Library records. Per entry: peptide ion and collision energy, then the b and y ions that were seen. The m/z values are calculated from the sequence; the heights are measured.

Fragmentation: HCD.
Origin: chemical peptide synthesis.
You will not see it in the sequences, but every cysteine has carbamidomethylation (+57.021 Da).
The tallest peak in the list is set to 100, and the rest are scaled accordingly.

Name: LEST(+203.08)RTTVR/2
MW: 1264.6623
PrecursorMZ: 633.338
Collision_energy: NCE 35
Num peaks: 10
175.12 100 y1
243.13 17 b2
274.19 5 y2
316.70 5 y5^2+
468.76 5 y6^2+
476.28 13 y4
512.28 91 y7^2+
576.80 6 y8^2+
992.49 6 b7
1091.56 17 b8

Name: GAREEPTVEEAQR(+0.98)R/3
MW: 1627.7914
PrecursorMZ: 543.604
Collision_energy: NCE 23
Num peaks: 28
175.12 18 y1
230.63 4 y3^2+
266.15 8 y4^2+
320.66 11 b6^2+
330.67 7 y5^2+
332.20 20 y2
371.18 49 b7^2+
395.20 20 y6^2+
414.21 3 b4
420.71 65 b8^2+
444.73 18 y7^2+
460.26 57 y3
485.24 70 b9^2+
531.30 95 y4
543.25 41 b5
549.76 48 b10^2+
585.28 16 b11^2+
640.30 5 b6
649.30 3 b12^2+
660.34 96 y5
741.35 91 b7
789.38 100 y6
840.42 70 b8
888.45 14 y7
969.46 23 b9
989.50 2 y8
1098.51 6 b10
1169.54 3 b11

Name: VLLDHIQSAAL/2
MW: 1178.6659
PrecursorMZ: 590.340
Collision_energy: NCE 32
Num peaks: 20
132.10 87 y1
203.14 100 y2
213.16 43 b2
274.18 4 y3
326.24 2 b3
361.21 5 y4
410.24 9 b7^2+
441.27 1 b4
453.76 24 b8^2+
489.27 11 y5
578.33 38 b5
691.41 48 b6
739.41 4 y7
819.47 50 b7
854.44 4 y8
906.50 51 b8
967.52 25 y9
977.54 74 b9
1048.58 73 b10
1080.60 5 y10

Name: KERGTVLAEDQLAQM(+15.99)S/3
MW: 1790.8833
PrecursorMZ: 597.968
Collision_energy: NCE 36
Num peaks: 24
106.05 13 y1
253.09 62 y2
258.14 2 b2
286.66 1 b5^2+
336.20 9 b6^2+
381.14 9 y3
392.74 19 b7^2+
428.26 22 b8^2+
452.18 3 y4
471.27 3 b4
492.78 20 b9^2+
550.29 44 b10^2+
572.32 4 b5
614.32 100 b11^2+
670.86 37 b12^2+
671.38 46 b6
706.38 21 b13^2+
770.41 10 b14^2+
784.47 19 b7
832.40 3 y15^2+
855.50 17 b8
984.55 8 b9
1099.57 10 b10
1227.63 5 b11

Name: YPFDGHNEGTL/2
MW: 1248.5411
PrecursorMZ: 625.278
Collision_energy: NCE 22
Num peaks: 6
261.12 14 b2
480.70 14 b8^2+
509.21 29 b9^2+
543.75 100 y10^2+
559.73 100 b10^2+
989.43 43 y9

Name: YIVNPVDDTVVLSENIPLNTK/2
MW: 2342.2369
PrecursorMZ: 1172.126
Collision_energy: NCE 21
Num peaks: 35
248.16 5 y2
277.15 10 b2
362.20 6 y3
376.22 5 b3
475.29 1 y4
490.27 14 b4
572.34 100 y5
587.32 1 b5
685.42 4 y6
686.39 4 b6
799.47 6 y7
801.41 5 b7
916.44 4 b8
927.50 12 y17^2+
928.51 9 y8
984.52 15 y18^2+
1015.54 30 y9
1017.49 5 b9
1034.05 4 y19^2+
1116.56 12 b10
1128.63 23 y10
1215.63 13 b11
1227.69 25 y11
1326.76 6 y12
1328.71 9 b12
1415.74 3 b13
1427.81 4 y13
1542.84 7 y14
1544.78 1 b14
1657.86 6 y15
1658.83 7 b15
1756.93 1 y16
1771.91 28 b16
1853.99 16 y17
1968.03 3 y18

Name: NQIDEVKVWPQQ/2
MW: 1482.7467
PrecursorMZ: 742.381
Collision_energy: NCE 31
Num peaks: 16
147.08 15 y1
243.11 100 b2
275.14 9 y2
356.19 21 b3
372.19 94 y3
471.22 5 b4
558.27 28 y4
600.26 10 b5
699.33 7 b6
785.43 15 y6
884.50 8 y7
926.49 17 b8
1112.57 16 b9
1128.57 28 y9
1241.65 20 y10
1337.68 3 b11

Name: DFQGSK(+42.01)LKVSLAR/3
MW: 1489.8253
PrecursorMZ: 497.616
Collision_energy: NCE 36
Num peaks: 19
175.12 31 y1
246.16 10 y2
263.10 17 b2
337.22 6 y6^2+
359.24 12 y3
391.16 3 b3
393.76 3 y7^2+
446.27 77 y4
448.18 1 b4
478.82 22 y8^2+
522.33 22 y9^2+
545.34 91 y5
550.84 84 y10^2+
614.87 13 y11^2+
673.44 100 y6
786.52 58 y7
956.63 6 y8
1043.66 6 y9
1100.68 4 y10

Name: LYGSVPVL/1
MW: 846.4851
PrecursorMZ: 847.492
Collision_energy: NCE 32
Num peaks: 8
231.17 10 y2
277.15 23 b2
328.22 100 y3
334.18 15 b3
421.21 15 b4
427.29 6 y4
520.28 3 b5
617.33 2 b6

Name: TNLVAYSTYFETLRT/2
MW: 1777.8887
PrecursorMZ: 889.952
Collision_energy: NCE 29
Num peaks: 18
216.10 96 b2
276.17 6 y2
329.18 94 b3
389.25 3 y3
428.25 18 b4
490.30 10 y4
499.29 10 b5
619.34 8 y5
662.35 5 b6
749.38 2 b7
766.41 17 y6
929.47 19 y7
1030.52 24 y8
1117.55 61 y9
1280.62 66 y10
1351.65 100 y11
1450.72 32 y12
1563.81 6 y13

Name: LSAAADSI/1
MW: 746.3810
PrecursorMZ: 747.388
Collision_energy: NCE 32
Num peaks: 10
201.12 69 b2
219.13 60 y2
272.16 100 b3
334.16 18 y3
343.20 96 b4
414.23 40 b5
476.24 24 y5
529.26 60 b6
616.29 38 b7
634.30 29 y7